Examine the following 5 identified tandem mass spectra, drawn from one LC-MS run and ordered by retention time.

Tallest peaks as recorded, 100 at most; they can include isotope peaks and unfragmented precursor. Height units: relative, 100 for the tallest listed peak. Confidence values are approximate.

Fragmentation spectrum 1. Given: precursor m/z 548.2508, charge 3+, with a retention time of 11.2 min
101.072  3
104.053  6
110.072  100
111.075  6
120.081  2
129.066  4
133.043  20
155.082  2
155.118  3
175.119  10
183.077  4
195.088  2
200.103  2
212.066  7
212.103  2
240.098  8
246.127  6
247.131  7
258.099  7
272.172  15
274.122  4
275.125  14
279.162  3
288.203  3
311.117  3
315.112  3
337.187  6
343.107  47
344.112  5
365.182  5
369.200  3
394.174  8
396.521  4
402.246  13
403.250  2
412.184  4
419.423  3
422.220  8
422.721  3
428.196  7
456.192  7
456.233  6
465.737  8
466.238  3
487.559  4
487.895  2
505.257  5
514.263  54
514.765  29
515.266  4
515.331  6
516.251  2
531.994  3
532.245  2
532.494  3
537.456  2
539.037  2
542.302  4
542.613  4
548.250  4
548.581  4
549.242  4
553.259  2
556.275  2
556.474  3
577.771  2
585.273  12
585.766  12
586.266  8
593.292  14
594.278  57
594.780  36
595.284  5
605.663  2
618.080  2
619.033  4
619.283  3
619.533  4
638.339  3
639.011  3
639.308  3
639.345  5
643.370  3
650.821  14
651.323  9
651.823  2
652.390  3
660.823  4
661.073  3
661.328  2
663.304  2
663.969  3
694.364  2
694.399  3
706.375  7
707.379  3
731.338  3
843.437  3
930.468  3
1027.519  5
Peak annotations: imm(Q) = 101.072; imm(H) = 110.072; imm(H)+i = 111.075; imm(C(cam)) = 133.043; a2 = 155.082; y1 = 175.119; b2 = 183.077; internal HG = 195.088; internal C[Carbamidomethyl]I-CO = 246.127; internal C[Carbamidomethyl]I = 274.122; a3 = 315.112; b3 = 343.107; b3+i = 344.112; y3 = 369.200; y7²⁺ = 422.220; y7²⁺+i = 422.721; a4 = 428.196; b4 = 456.192; y4 = 456.233; y8²⁺ = 465.737; y8²⁺+i = 466.238; y12³⁺ = 487.559; y12³⁺+i = 487.895; y9-H2O²⁺ = 505.257; y9²⁺ = 514.263; y9²⁺+i = 514.765; y9²⁺+2i = 515.266; prec³⁺ = 548.250; prec³⁺+i = 548.581; y10-H2O²⁺ = 585.273; y10-NH3²⁺ = 585.766; y10-NH3²⁺+i = 586.266; y5 = 593.292; y10²⁺ = 594.278; y10²⁺+i = 594.780; y10²⁺+2i = 595.284; y11²⁺ = 650.821; y11²⁺+i = 651.323; y11²⁺+2i = 651.823; y6 = 706.375; y6+i = 707.379; y7 = 843.437; y8 = 930.468; y9 = 1027.519
Candidate: [Gln->pyro-Glu]-QAC[Carbamidomethyl]IC[Carbamidomethyl]PSHLHSHGR
Confidence: 99%
Mass error: +3.2 ppm
Backbone bonds with an ion: 11 of 13

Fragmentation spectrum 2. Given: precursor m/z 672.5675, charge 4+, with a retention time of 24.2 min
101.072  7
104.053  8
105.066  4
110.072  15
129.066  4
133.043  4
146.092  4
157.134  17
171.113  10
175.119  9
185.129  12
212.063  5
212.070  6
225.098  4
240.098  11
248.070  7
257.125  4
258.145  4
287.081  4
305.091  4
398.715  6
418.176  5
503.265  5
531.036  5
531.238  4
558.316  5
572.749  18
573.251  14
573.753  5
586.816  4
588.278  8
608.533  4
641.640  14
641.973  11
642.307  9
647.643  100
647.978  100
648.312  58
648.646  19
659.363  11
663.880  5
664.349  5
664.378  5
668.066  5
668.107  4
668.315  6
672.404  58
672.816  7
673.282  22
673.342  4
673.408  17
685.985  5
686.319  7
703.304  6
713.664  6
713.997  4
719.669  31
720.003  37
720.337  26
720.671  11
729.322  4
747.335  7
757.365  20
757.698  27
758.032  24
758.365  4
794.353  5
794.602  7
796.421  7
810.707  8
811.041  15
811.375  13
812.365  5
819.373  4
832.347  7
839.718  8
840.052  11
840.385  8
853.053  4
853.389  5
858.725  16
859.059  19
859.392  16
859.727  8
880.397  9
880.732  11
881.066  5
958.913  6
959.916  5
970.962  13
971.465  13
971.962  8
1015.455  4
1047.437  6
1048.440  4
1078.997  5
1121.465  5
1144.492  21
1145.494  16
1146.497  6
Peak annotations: imm(M) = 104.053; imm(H) = 110.072; imm(C(cam)) = 133.043; b2 = 171.113; y1 = 175.119; internal SC[Carbamidomethyl] = 248.070; b3 = 258.145; internal GSC[Carbamidomethyl]-H2O = 287.081; internal GSC[Carbamidomethyl] = 305.091; y6²⁺ = 398.715; b4 = 418.176; y4 = 558.316; y17³⁺ = 647.643; y17³⁺+i = 647.978; y17³⁺+2i = 648.312; y17³⁺+3i = 648.646; y5 = 659.363; prec-H2O⁴⁺ = 668.066; prec-NH3⁴⁺ = 668.315; y18³⁺ = 685.985; y18³⁺+i = 686.319; y19³⁺ = 719.669; y19³⁺+i = 720.003; y19³⁺+2i = 720.337; y19³⁺+3i = 720.671; b7-H2O = 729.322; b7 = 747.335; y20³⁺ = 757.365; y20³⁺+i = 757.698; y20³⁺+2i = 758.032; y20³⁺+3i = 758.365; y6 = 796.421; y21³⁺ = 810.707; y21³⁺+i = 811.041; y21³⁺+2i = 811.375; y22³⁺ = 839.718; y22³⁺+i = 840.052; y22³⁺+2i = 840.385; y23³⁺ = 858.725; y23³⁺+i = 859.059; y23³⁺+2i = 859.392; y23³⁺+3i = 859.727; y17²⁺ = 970.962; y17²⁺+i = 971.465; y17²⁺+2i = 971.962; b10 = 1015.455; y19²⁺ = 1078.997
Candidate: LGSC[Carbamidomethyl]ITDPGNRETSGNTMHTVFHR
Confidence: 99%
Mass error: +2.6 ppm
Backbone bonds with an ion: 12 of 23

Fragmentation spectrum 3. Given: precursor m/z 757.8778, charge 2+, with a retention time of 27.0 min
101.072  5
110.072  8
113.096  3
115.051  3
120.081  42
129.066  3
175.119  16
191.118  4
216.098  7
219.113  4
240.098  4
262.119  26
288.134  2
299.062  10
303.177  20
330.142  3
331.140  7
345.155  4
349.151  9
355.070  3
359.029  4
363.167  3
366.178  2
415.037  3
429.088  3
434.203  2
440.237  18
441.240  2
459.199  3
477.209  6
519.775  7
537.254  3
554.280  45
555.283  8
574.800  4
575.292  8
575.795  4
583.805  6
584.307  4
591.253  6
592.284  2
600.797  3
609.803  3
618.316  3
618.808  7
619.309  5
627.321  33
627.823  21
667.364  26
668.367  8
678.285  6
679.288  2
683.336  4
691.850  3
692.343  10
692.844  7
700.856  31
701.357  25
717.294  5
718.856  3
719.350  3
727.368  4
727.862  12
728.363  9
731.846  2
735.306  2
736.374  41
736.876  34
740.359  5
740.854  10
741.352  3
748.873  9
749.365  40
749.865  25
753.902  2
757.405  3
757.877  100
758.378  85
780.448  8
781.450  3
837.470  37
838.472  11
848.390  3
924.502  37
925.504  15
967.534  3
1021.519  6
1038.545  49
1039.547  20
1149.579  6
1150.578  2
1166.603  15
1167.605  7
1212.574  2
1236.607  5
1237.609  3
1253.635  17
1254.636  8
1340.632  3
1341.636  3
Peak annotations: imm(Q) = 101.072; imm(H) = 110.072; b1 = 115.051; imm(F) = 120.081; y1 = 175.119; internal SQ = 216.098; b2 = 262.119; y2 = 303.177; internal SQN = 330.142; b3-H2O = 331.140; internal FSQ-H2O = 345.155; b3 = 349.151; internal FSQ = 363.167; y3 = 440.237; y3+i = 441.240; b4-H2O = 459.199; b4 = 477.209; y9²⁺ = 519.775; y4-NH3 = 537.254; y4 = 554.280; y4+i = 555.283; y10-H2O²⁺ = 574.800; y10-NH3²⁺ = 575.292; y10-NH3²⁺+i = 575.795; y10²⁺ = 583.805; y10²⁺+i = 584.307; b5 = 591.253; y11-H2O²⁺ = 618.316; y11-NH3²⁺ = 618.808; y11-NH3²⁺+i = 619.309; y11²⁺ = 627.321; y11²⁺+i = 627.823; y5 = 667.364; y5+i = 668.367; b6 = 678.285; b6+i = 679.288; y12-H2O²⁺ = 691.850; y12-NH3²⁺ = 692.343; y12-NH3²⁺+i = 692.844; y12²⁺ = 700.856; y12²⁺+i = 701.357; b7-H2O = 717.294; b7 = 735.306; prec-H2O²⁺ = 748.873; prec-NH3²⁺ = 749.365; prec-NH3²⁺+i = 749.865; prec²⁺ = 757.877; prec²⁺+i = 758.378; y6 = 780.448; y6+i = 781.450; y7 = 837.470; y7+i = 838.472; b8 = 848.390; y8 = 924.502; y8+i = 925.504; y9-NH3 = 1021.519; y9 = 1038.545; y9+i = 1039.547; y10-NH3 = 1149.579; y10-NH3+i = 1150.578; y10 = 1166.603; y10+i = 1167.605; b11 = 1212.574; y11-NH3 = 1236.607; y11-NH3+i = 1237.609; y11 = 1253.635; y11+i = 1254.636; b12 = 1340.632; b12+i = 1341.636
Candidate: [Carbamyl]-AFSQNSGLINHQR
Confidence: 99%
Mass error: +1.6 ppm
Backbone bonds with an ion: 12 of 12

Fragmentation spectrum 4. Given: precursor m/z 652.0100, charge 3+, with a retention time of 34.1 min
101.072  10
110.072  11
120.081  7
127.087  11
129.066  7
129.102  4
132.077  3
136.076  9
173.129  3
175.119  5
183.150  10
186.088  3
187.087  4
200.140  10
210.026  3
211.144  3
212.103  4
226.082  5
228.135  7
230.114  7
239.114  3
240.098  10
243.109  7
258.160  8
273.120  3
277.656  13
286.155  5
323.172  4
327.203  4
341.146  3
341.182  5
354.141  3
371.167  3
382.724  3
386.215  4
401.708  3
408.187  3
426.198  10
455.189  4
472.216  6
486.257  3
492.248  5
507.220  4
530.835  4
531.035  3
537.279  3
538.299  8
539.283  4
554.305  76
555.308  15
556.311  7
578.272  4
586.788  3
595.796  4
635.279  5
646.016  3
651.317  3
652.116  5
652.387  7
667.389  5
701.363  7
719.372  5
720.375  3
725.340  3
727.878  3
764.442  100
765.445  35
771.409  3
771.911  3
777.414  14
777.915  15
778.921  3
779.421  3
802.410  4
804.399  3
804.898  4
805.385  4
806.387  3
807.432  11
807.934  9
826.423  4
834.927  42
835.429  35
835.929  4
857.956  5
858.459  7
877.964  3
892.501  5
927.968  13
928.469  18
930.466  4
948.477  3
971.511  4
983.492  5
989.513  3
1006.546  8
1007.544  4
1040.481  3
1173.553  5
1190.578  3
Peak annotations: a1 = 101.072; internal AG = 129.066; imm(Y) = 136.076; y1 = 175.119; internal PL-CO = 183.150; b2 = 186.088; internal PL = 211.144; internal GGP = 212.103; internal TQ = 230.114; internal QN = 243.109; b3 = 273.120; y6²⁺ = 277.656; internal QNQ = 371.167; y8²⁺ = 382.724; y4 = 386.215; b5-NH3 = 426.198; internal TQNQ = 472.216; internal YTQN = 507.220; y6-NH3 = 537.279; b6-H2O = 538.299; b6-NH3 = 539.283; y6 = 554.305; y6+i = 555.308; y6+2i = 556.311; y7 = 667.389; b7-H2O = 701.363; b7 = 719.372; b7+i = 720.375; y8 = 764.442; y8+i = 765.445; b8-H2O = 802.410; y9 = 892.501; b9-H2O = 930.466; b9 = 948.477; y10-NH3 = 989.513; y10 = 1006.546; y10+i = 1007.544; b11-NH3 = 1173.553; b11 = 1190.578
Candidate: QGSIGLYTQNQPLPAGGPR
Confidence: 99%
Mass error: +0.7 ppm
Backbone bonds with an ion: 10 of 18

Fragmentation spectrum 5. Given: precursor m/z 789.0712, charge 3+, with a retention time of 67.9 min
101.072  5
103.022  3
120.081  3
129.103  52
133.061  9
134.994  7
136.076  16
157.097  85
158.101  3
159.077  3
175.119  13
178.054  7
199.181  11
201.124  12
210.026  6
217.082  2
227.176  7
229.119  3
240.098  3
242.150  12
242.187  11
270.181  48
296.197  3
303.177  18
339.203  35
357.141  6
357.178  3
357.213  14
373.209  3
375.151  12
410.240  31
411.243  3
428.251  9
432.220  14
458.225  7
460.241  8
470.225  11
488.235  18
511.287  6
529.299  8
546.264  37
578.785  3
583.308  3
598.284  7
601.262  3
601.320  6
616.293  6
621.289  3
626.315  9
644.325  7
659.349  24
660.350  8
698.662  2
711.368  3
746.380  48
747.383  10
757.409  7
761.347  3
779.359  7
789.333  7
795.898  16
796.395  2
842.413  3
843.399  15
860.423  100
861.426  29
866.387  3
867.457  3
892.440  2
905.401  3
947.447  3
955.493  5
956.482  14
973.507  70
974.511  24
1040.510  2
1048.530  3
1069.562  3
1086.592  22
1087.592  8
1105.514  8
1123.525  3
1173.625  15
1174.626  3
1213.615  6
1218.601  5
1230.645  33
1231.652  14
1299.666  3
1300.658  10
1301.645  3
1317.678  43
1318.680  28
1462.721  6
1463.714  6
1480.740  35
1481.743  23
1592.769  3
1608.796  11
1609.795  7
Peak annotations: imm(Q) = 101.072; a1 = 129.103; imm(Y) = 136.076; b1 = 157.097; b1+i = 158.101; internal SA = 159.077; y1 = 175.119; internal LL-CO = 199.181; internal IS = 201.124; internal TD = 217.082; internal LL = 227.176; internal DI = 229.119; internal IQ = 242.150; a2 = 242.187; b2 = 270.181; y2 = 303.177; b3-H2O = 339.203; internal DIQ = 357.178; b3 = 357.213; internal ISAT = 373.209; internal SATD = 375.151; b4-H2O = 410.240; b4-H2O+i = 411.243; b4 = 428.251; y3 = 432.220; internal TDIQ = 458.225; b5-H2O = 511.287; b5 = 529.299; y4 = 546.264; b6-H2O = 626.315; b6 = 644.325; y5 = 659.349; y5+i = 660.350; y6 = 746.380; y6+i = 747.383; b7 = 757.409; y14-H2O²⁺ = 795.898; y14-H2O²⁺+i = 796.395; y7-H2O = 842.413; y7-NH3 = 843.399; y7 = 860.423; y7+i = 861.426; b8-H2O = 867.457; y8-H2O = 955.493; y8-NH3 = 956.482; y8 = 973.507; y8+i = 974.511; b9 = 1048.530; y9-NH3 = 1069.562; y9 = 1086.592; y9+i = 1087.592; y10 = 1173.625; y10+i = 1174.626; y11-NH3 = 1213.615; y11 = 1230.645; y11+i = 1231.652; y12-H2O = 1299.666; y12-NH3 = 1300.658; y12 = 1317.678; y12+i = 1318.680; y13-H2O = 1462.721; y13-NH3 = 1463.714; y13 = 1480.740; y13+i = 1481.743; y14 = 1608.796; y14+i = 1609.795
Candidate: [Carbamyl]-LISATDIQYSGSLLNSLNEQR
Confidence: 99%
Mass error: -0.1 ppm
Backbone bonds with an ion: 20 of 20

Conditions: Origin (species): Homo sapiens. Proteolysis was carried out with trypsin. Fragmentation: HCD.